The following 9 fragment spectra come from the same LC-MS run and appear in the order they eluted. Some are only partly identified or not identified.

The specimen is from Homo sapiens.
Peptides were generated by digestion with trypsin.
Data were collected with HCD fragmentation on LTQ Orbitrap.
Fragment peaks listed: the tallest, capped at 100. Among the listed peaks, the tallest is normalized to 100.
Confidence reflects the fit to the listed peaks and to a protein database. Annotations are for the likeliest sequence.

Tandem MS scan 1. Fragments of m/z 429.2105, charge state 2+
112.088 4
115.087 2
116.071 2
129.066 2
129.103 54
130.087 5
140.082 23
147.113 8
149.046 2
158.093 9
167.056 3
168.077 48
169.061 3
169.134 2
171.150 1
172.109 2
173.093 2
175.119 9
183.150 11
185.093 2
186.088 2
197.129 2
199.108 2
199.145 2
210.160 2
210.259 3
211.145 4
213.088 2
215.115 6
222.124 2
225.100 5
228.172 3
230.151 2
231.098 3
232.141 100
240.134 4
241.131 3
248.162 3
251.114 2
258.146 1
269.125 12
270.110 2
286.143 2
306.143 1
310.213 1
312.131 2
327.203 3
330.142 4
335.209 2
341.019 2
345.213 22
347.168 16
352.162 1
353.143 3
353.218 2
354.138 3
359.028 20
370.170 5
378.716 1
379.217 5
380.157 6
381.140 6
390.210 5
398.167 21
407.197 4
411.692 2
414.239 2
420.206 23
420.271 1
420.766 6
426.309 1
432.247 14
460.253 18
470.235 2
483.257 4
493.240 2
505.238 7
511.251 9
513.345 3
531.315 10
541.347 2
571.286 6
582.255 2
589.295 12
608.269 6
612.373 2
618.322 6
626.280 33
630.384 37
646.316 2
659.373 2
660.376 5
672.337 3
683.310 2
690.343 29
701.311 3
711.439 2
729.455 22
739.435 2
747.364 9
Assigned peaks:
175.12: y1
232.14: y2
347.17: y3
460.25: y4
589.30: y5
672.34: y6
186.09: b2
269.13: b3
398.17: b4
511.25: b5
626.28: b6
215.12: y2-NH3
330.14: y3-NH3
571.29: y5-H2O
286.14: y5-H2O 2+
168.08: b2-H2O
169.06: b2-NH3
251.11: b3-H2O
380.16: b4-H2O
381.14: b4-NH3
493.24: b5-H2O
608.27: b6-H2O
158.09: a2
241.13: a3
370.17: a4
483.26: a5
420.21: precursor-H2O 2+
185.09: int T[-18.0106]E-CO
213.09: int T[-18.0106]E
270.11: int GT[-18.0106]E
112.09: imm. R-NH3
Rank 1: QGT[-18.0106]EIDGR [70%]; else other [30%]

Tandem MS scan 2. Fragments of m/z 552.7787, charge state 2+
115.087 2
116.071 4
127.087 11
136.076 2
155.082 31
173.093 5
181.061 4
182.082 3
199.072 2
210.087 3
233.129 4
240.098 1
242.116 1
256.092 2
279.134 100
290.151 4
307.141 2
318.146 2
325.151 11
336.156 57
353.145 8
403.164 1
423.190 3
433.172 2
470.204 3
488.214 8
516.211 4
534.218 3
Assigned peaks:
290.15: y2
Rank 1: LSRRADDDR picked at isotope +1 [25%]; else other [75%]

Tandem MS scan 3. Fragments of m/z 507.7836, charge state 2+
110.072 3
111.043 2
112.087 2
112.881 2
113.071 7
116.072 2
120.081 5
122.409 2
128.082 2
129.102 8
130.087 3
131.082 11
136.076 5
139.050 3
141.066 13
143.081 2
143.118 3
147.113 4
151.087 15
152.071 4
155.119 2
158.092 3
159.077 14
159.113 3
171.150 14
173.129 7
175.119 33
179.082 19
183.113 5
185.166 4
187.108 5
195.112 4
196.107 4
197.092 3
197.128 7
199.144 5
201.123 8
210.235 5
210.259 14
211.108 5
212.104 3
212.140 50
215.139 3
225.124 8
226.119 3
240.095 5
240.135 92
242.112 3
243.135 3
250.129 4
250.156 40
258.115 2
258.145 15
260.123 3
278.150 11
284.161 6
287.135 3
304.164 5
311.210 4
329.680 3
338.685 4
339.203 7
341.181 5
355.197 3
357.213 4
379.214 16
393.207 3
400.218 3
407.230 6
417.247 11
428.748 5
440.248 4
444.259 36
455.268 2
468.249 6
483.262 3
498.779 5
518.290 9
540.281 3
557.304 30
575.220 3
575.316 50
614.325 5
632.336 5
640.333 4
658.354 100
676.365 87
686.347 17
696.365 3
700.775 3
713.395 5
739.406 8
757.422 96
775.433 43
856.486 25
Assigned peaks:
175.12: y1
304.16: y2
417.25: y3
518.29: y4
575.32: y5
658.35: y6
329.68: y6 2+
757.42: y7
379.21: y7 2+
856.49: y8
428.75: y8 2+
159.08: b2
258.15: b3
357.21: b4
440.25: b5
158.09: y1-NH3
287.14: y2-NH3
400.22: y3-NH3
557.30: y5-H2O
739.41: y7-H2O
141.07: b2-H2O
240.14: b3-H2O
339.20: b4-H2O
131.08: a2
498.78: precursor-H2O 2+
155.12: int VT[-18.0106]-CO
171.15: int VV-CO
173.13: int TV-CO
183.11: int VT[-18.0106]
197.13: int TL-H2O
199.14: int VV
201.12: int TV
215.14: int TL
225.12: int LE-H2O
242.11: int T[-18.0106]GT
243.14: int LE
341.18: int VT[-18.0106]GT
355.20: int T[-18.0106]GTL
112.09: imm. R-NH3
Rank 1: GTVVT[-18.0106]GTLER [85%]; else other [15%]
PTMs: dehydration on T5
Elemental formula: C43H75N13O15
Mass error: +2.1 ppm
Protein: Elongation factor Tu, mitochondrial (TUFM, P49411)
Location: 275-284

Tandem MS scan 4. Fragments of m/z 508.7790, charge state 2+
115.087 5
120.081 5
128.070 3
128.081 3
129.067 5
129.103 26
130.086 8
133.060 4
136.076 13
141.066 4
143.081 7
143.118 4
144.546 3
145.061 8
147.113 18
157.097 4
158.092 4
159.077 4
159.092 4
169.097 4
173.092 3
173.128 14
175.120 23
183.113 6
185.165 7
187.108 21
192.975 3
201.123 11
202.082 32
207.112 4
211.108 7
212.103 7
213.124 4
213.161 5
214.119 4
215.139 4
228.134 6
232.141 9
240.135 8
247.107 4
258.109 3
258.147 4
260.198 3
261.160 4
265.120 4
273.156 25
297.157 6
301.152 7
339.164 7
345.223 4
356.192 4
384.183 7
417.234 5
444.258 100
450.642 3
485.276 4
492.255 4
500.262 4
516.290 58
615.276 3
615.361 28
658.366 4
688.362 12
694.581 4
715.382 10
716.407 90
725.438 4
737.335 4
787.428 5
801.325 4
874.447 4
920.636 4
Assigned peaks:
175.12: y1
232.14: y2
345.22: y3
516.29: y5
615.36: y6
716.41: y7
145.06: b2
202.08: b3
301.15: b4
158.09: y1-NH3
273.16: a4
500.26: precursor-NH3 2+
214.12: int GGV
240.14: int GVT-H2O
258.15: int GVT
Rank 1: SGGVTVGNIGR [99%]
PTMs: none
Elemental formula: C41H73N15O15
Mass error: +2.3 ppm
Protein: Insulin-induced gene 1 protein (INSIG1, O15503)
Location: 254-264
Specificity: one end was not made by the enzyme

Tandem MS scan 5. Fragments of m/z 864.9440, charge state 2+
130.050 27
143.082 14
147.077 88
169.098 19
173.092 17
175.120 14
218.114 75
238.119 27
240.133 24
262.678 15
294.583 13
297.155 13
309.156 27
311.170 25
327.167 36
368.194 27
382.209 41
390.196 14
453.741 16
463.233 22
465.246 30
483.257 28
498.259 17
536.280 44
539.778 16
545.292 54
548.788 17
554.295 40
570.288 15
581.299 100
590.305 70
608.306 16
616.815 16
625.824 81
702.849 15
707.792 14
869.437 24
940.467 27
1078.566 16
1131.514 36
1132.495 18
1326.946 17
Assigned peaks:
147.08: y1
218.11: y2
390.20: y4
169.10: b2
240.13: b3
311.17: b4
382.21: b5
483.26: b6
554.30: b7
130.05: y1-NH3
465.25: b6-H2O
536.28: b7-H2O
1078.57: b13-H2O
Rank 1: PAAAATAPTTAATTAATAAQ [90%]
PTMs: none
Elemental formula: C72H121N21O28
Mass error: +2.6 ppm
Protein: Signal recognition particle 14 kDa protein (SRP14, P37108)
Location: 117-136
Specificity: one end was not made by the enzyme

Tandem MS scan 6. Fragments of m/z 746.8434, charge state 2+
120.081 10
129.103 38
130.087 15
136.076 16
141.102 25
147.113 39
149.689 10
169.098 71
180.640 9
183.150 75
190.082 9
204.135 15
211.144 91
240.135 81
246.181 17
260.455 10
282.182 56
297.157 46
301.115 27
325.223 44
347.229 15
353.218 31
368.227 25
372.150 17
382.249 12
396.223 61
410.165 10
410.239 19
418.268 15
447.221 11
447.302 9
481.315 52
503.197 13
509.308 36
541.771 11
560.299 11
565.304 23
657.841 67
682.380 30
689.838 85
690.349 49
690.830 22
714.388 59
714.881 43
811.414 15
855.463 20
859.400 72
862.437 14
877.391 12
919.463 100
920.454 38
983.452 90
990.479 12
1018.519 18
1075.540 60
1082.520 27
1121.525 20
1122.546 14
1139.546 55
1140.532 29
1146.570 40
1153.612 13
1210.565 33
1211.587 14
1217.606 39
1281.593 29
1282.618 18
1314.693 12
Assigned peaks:
147.11: y1
204.14: y2
447.22: y4
560.30: y5
877.39: y7
990.48: y8
1121.53: y9
301.12: b3
372.15: b4
503.20: b5
129.10: y1-H2O
130.09: y1-NH3
859.40: y7-H2O
Rank 1: DGQAMLW[+15.9949]DLNEGK [40%]; else other [60%]

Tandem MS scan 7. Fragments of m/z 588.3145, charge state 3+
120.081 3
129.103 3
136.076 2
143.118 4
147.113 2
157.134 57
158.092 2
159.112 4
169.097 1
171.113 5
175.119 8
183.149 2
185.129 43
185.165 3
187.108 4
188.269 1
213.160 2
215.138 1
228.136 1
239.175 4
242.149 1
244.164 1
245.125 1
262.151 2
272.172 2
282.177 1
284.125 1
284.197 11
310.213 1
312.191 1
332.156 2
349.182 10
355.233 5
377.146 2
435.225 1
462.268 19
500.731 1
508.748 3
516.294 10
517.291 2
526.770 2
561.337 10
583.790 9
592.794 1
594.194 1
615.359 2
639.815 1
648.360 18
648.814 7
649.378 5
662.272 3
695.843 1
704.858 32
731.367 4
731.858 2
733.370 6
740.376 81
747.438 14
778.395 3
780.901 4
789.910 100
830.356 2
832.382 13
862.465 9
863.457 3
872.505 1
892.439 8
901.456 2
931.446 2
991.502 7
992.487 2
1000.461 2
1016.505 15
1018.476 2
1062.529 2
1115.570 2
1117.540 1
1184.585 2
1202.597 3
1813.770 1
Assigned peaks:
175.12: y1
262.15: y2
349.18: y3
462.27: y4
561.34: y5
747.44: y7
526.77: y10 2+
583.79: y11 2+
704.86: y13 2+
740.38: y14 2+
789.91: y15 2+
185.13: b2
284.20: b3
355.23: b4
1016.51: b10
1115.57: b11
1202.60: b12
158.09: y1-NH3
245.13: y2-NH3
332.16: y3-NH3
731.37: y14-H2O 2+
731.86: y14-NH3 2+
780.90: y15-H2O 2+
862.47: b9-NH3
1184.59: b12-H2O
157.13: a2
143.12: int VA-CO
159.11: int VS-CO
169.10: int PA
171.11: int VA
185.17: int IV-CO
187.11: int VS
213.16: int IV
Rank 1: AIVAIENPADVSVISSR with a sodium ion in place of a proton (+21.982 Da) (unlocalised) [90%]

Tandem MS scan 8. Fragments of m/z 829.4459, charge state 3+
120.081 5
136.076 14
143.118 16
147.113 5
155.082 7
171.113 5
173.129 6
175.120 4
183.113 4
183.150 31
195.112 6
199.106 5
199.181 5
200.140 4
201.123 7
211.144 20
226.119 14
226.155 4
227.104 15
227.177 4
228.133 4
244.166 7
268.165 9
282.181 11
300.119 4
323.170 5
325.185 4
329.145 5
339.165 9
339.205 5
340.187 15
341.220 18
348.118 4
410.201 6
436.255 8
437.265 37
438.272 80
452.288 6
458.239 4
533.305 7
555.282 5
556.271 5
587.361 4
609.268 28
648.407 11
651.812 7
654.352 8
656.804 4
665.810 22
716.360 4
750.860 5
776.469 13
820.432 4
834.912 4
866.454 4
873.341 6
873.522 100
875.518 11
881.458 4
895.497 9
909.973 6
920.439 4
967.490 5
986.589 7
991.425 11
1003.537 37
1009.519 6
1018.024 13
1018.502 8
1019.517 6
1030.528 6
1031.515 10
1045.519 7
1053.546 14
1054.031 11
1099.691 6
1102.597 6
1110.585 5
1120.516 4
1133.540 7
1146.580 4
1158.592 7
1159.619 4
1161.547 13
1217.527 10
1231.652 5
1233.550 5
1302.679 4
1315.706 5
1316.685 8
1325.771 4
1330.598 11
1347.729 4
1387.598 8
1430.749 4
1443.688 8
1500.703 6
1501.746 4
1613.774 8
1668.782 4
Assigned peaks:
147.11: y1
244.17: y2
341.22: y3
438.27: y4
648.41: y6
776.47: y8
873.52: y9
437.27: y9 2+
986.59: y10
1099.69: y11
1325.77: y13
881.46: y17 2+
967.49: y19 2+
1018.02: y20 2+
1053.55: y21 2+
1158.59: y23 2+
171.11: b2
268.17: b3
452.29: b5
1161.55: b12
1500.70: b15
1613.77: b16
226.16: y2-H2O
1009.52: y20-NH3 2+
143.12: a2
1133.54: a12
155.08: int PG
183.15: int IP-CO
195.11: int PP
199.11: int PE-CO
199.18: int LL-CO
211.14: int IP
226.12: int PGA
227.10: int PE
227.18: int LL
282.18: int PLA
323.17: int PGAP
339.21: int LPGA
340.19: int PEL
436.26: int PGAPL
533.31: int PGAPLP
555.28: int PLATGD
Rank 1: GIPLATGDTSPEPELLPGAPLPPPK and a sodium ion in place of a proton (+21.982 Da), position not fixed by the fragments [90%]
Protein: Eukaryotic translation initiation factor 3 subunit G (EIF3G, O75821)
Location: 33-57

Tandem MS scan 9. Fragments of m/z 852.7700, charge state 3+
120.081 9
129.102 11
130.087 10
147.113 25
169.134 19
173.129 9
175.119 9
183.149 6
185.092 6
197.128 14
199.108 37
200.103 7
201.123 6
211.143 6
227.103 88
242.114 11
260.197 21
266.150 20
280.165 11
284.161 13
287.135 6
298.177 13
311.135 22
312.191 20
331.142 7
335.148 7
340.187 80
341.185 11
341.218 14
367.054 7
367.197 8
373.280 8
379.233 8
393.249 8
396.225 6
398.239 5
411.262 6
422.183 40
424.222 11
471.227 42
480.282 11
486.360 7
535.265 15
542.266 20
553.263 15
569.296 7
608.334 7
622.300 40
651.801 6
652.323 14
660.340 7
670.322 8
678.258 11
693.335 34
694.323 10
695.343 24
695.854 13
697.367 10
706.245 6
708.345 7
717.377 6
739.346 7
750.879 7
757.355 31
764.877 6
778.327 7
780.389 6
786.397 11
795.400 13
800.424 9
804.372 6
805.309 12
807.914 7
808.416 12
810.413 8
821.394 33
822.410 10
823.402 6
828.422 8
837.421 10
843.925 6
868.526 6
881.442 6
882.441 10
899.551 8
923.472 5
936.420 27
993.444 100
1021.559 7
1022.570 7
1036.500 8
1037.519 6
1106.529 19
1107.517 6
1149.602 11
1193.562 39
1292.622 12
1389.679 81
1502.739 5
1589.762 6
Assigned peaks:
175.12: y1
335.15: y2
422.18: y3
535.27: y4
622.30: y5
693.34: y6
821.39: y7
936.42: y8
993.44: y9
1106.53: y10
1193.56: y11
1292.62: y12
1389.68: y13
695.34: y13 2+
795.40: y15 2+
757.36: b7
804.37: y7-NH3
786.40: y15-H2O 2+
739.35: b7-H2O
1149.60: b11-H2O
266.15: int PVS-H2O
280.17: int PLS-H2O
284.16: int PVS
287.14: int QAS
298.18: int PLS
312.19: int TPL
411.26: int PLSL
569.30: int PVSLGD
Rank 1: D[-18.0106]VVMTQTPLSLPVSLGDQASISC[+57.0215]R [30%]; else DVVMT[-18.0106]QTPLSLPVSLGDQASISC[+57.0215]R [30%]; else DVVMTQT[-18.0106]PLSLPVSLGDQASISC[+57.0215]R [30%]; else other [10%]
The fragments leave the site open.